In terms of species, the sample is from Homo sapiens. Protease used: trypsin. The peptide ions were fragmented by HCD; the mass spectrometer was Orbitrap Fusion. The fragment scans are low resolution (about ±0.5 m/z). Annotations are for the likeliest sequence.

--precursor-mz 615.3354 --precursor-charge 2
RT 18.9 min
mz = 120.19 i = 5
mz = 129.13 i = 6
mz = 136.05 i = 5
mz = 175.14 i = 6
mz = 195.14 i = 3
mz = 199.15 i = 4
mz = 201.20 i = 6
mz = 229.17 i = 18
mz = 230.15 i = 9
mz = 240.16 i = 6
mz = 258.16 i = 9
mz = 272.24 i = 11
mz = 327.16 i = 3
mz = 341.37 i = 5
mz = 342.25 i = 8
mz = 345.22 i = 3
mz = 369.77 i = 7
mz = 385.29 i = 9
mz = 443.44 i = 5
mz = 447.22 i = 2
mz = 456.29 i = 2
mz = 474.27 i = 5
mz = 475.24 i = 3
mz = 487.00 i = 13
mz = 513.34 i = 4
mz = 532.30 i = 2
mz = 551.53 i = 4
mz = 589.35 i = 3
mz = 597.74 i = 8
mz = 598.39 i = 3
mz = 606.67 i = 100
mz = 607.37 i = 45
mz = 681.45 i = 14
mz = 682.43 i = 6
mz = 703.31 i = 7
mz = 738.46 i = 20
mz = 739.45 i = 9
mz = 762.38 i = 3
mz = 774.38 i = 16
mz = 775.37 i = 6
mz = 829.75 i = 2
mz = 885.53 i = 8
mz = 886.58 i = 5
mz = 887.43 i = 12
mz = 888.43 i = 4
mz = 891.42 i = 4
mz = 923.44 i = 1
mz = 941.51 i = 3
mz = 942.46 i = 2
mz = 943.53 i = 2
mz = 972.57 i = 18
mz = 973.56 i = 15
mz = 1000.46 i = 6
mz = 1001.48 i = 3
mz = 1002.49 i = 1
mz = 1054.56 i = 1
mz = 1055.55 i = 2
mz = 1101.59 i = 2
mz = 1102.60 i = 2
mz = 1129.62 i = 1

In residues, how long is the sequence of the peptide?
11 amino acid residues.

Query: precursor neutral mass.
The calculation (m/z − 1.00728) × 2 returns 1228.656 Da.

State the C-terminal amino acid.
Arginine, symbol R.

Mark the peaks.
175.14 (y1 +R) | 272.24 (y2 +P) | 385.29 (y3 +L) | 513.34 (y4 +K) | 681.45 (y6 +PA) | 341.37 (y6++) | 738.46 (y7 +G) | 369.77 (y7++) | 885.53 (y8 +F) | 443.44 (y8++) | 972.57 (y9 +S) | 487.00 (y9++) | 1101.59 (y10 +E) | 551.53 (y10++) | 258.16 (b2 +QE) | 345.22 (b3 +S) | 1055.55 (b10) | 240.16 (b2-H2O) | 327.16 (b3-H2O) | 474.27 (b4-H2O) | 532.30 (b5-NH3) | 941.51 (b9-NH3) | 606.67 (precursor-H2O++) | 120.19 (immonium F) | 682.43 (y6 isotope) | 739.45 (y7 isotope) | 886.58 (y8 isotope) | 942.46 (b9-NH3 isotope) | 973.56 (y9 isotope)

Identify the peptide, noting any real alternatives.
QESFGPAKLPR
Confidence: 99%

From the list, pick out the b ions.
b2, b3 and b10.

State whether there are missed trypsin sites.
Missed cleavages: 1; C-terminal to K8.

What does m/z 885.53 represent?
What appears at m/z 885.53 is y8, namely the last 8 residues (FGPAKLPR), charge 1+.

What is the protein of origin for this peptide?
Cdc42 effector protein 3 (CDC42EP3, Q9UKI2), residues 132 to 142.